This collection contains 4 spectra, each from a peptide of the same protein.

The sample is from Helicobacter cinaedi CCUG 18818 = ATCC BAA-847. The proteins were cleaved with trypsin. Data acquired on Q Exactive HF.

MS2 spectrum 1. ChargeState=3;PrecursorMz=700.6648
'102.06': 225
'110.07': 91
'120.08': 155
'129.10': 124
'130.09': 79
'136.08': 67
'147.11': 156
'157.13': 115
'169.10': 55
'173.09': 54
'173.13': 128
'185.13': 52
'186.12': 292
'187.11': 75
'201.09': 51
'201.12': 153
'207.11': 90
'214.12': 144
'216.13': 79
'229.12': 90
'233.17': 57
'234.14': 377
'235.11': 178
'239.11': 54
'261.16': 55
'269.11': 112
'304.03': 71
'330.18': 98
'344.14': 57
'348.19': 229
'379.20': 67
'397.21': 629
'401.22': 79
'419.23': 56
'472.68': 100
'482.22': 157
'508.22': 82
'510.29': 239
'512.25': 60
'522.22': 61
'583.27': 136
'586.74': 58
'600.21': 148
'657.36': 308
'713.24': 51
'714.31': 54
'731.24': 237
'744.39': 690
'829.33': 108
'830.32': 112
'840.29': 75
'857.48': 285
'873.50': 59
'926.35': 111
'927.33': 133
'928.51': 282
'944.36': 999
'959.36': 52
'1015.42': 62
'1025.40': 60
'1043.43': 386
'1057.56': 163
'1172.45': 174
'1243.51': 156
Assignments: 147.11 is y1, 234.14 is y2, 397.21 is y3, 510.29 is y4, 657.36 is y5, 744.39 is y6, 857.48 is y7, 928.51 is y8, 1057.56 is y9, 214.12 is b2, 482.22 is b4, 583.27 is b5, 714.31 is b6, 829.33 is b7, 944.36 is b8, 472.68 is b8++, 1043.43 is b9, 522.22 is b9++, 586.74 is b10++, 1243.51 is b11, 129.10 is y1-H2O, 130.09 is y1-NH3, 216.13 is y2-H2O, 379.20 is y3-H2O, 926.35 is b8-H2O, 927.33 is b8-NH3, 186.12 is a2, 157.13 is AL-CO internal, 173.09 is EA-CO internal, 173.13 is LS-CO internal, 185.13 is AL internal, 201.09 is EA internal, 201.12 is LS internal, 207.11 is SF-CO internal, 229.12 is VE internal, 233.17 is FI-CO internal, 235.11 is SF internal, 239.11 is HT internal, 261.16 is FI internal, 269.11 is MH internal, 330.18 is LSF-H2O internal, 344.14 is DVE internal, 348.19 is LSF internal, 419.23 is ALSF internal, 102.06 is imm. E, 110.07 is imm. H, 120.08 is imm. F, 136.08 is imm. Y
Interpretation: NVMHTMDDVEALSFIYSK
Probability correct: 0.99

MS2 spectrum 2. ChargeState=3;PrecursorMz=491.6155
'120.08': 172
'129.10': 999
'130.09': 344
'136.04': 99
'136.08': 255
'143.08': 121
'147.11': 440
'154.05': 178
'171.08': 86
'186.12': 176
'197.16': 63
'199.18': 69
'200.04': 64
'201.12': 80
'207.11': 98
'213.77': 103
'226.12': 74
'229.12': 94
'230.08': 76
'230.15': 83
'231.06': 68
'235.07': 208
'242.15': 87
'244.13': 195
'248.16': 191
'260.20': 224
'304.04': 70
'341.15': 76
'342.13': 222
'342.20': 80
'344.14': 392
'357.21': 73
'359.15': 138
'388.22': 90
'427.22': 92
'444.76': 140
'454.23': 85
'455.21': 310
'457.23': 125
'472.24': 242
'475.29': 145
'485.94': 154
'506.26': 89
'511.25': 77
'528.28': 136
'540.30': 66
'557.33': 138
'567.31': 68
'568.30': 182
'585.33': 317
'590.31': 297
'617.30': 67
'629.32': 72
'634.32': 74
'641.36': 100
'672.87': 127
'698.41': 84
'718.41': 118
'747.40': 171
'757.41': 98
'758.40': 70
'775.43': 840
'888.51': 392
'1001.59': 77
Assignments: 147.11 is y1, 248.16 is y2, 475.29 is y4, 590.31 is y5, 718.41 is y6, 775.43 is y7, 388.22 is y7++, 888.51 is y8, 444.76 is y8++, 1001.59 is y9, 672.87 is y12++, 244.13 is b2, 359.15 is b3, 472.24 is b4, 585.33 is b5, 698.41 is b6, 129.10 is y1-H2O, 130.09 is y1-NH3, 230.15 is y2-H2O, 757.41 is y7-H2O, 758.40 is y7-NH3, 226.12 is b2-H2O, 341.15 is b3-H2O, 342.13 is b3-NH3, 171.08 is b3-H2O++, 454.23 is b4-H2O, 455.21 is b4-NH3, 567.31 is b5-H2O, 568.30 is b5-NH3, 557.33 is a5, 485.94 is precursor-NH3+++, 186.12 is GK internal, 201.12 is DL-CO internal, 229.12 is DL internal, 230.08 is DN internal, 231.06 is DD internal, 342.20 is DLL internal, 344.14 is DDL internal, 457.23 is DDLL internal
Interpretation: KDDLLLGKDNLTK
Probability correct: 0.99

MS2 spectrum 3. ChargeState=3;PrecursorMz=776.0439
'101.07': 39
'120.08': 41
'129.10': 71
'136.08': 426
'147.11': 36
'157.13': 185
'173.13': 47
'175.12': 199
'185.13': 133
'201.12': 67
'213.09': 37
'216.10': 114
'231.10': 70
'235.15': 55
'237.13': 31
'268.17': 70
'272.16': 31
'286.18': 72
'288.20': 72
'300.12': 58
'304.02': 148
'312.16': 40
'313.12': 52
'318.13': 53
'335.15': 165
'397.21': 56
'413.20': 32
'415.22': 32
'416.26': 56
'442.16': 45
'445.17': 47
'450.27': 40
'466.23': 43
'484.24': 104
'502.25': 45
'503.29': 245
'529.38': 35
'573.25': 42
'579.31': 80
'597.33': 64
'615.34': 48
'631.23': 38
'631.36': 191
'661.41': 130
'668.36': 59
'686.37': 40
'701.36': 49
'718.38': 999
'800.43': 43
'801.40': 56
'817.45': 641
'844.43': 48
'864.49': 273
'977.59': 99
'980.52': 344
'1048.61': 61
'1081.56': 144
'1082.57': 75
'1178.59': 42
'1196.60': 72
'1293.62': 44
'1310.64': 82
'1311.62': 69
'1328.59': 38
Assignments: 175.12 is y1, 288.20 is y2, 416.26 is y3, 503.29 is y4, 631.36 is y5, 718.38 is y6, 817.45 is y7, 980.52 is y8, 1081.56 is y9, 1196.60 is y10, 1310.64 is y11, 185.13 is b2, 286.18 is b3, 415.22 is b4, 502.25 is b5, 615.34 is b6, 686.37 is b7, 801.40 is b8, 701.36 is y6-NH3, 800.43 is y7-NH3, 1178.59 is y10-H2O, 1293.62 is y11-NH3, 268.17 is b3-H2O, 397.21 is b4-H2O, 484.24 is b5-H2O, 597.33 is b6-H2O, 668.36 is b7-H2O, 1328.59 is b13-H2O, 157.13 is a2, 173.13 is SL-CO internal, 201.12 is SL internal, 213.09 is TE-H2O internal, 216.10 is SQ internal, 231.10 is TE internal, 272.16 is SLA internal, 300.12 is TES-H2O internal, 318.13 is TES internal, 445.17 is DSQN internal, 101.07 is imm. Q, 136.08 is imm. Y
Interpretation: ALTESLADSQNDTYVSQSQIR
Probability correct: 0.99

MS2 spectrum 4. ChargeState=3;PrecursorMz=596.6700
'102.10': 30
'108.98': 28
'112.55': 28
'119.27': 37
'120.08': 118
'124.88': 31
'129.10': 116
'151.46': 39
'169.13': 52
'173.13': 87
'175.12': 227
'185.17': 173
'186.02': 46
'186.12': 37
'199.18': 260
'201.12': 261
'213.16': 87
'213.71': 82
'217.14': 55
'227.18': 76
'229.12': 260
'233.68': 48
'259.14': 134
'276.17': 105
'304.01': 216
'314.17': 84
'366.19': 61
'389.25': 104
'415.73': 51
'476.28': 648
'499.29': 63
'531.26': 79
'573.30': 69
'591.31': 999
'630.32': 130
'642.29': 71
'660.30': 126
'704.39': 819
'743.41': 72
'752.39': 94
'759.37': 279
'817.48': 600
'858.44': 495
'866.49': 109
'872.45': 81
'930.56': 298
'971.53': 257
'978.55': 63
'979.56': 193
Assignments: 175.12 is y1, 276.17 is y2, 389.25 is y3, 476.28 is y4, 591.31 is y5, 704.39 is y6, 817.48 is y7, 930.56 is y8, 229.12 is b2, 660.30 is b6, 759.37 is b7, 858.44 is b8, 971.53 is b9, 259.14 is y2-NH3, 186.12 is y3-H2O++, 573.30 is y5-H2O, 642.29 is b6-H2O, 201.12 is a2, 185.17 is VI-CO internal, 199.18 is IL-CO internal, 213.16 is VI internal, 227.18 is IL internal, 314.17 is DVV internal
Interpretation: VEMGKDVVILLDSITR
Probability correct: 0.99

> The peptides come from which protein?
Transcription termination factor Rho (rho, A0AAI8QH47).

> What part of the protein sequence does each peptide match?
ALTESLADSQNDTYVSQSQIR (80-100), VEMGKDVVILLDSITR (264-279), KDDLLLGKDNLTK (377-389), NVMHTMDDVEALSFIYSK (395-412).

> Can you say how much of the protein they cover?
Sequence coverage is 16% (68 of 428 residues).